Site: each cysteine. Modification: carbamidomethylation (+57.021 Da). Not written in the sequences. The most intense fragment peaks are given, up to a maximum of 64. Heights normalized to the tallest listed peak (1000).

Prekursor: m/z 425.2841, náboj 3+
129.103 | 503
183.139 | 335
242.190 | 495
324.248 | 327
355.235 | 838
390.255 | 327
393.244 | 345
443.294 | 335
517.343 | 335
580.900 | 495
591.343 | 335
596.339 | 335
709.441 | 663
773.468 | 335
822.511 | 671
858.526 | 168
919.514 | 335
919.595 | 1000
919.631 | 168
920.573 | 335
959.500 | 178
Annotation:
919.60,y8
355.24,y6++
822.51,y7
709.44,y6
129.10,y1-H2O
242.19,b2
580.90,y10++
596.34,y5
Ranking: {"LKIPLIHQALK": "confident, 99%"}
PTMs: none | Calculated monoisotopic mass: 1272.8282 Da | Precursor mass error: +1.8 ppm | Neutral mass: 1272.830 Da

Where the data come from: Enzymatic digestion was performed using trypsin.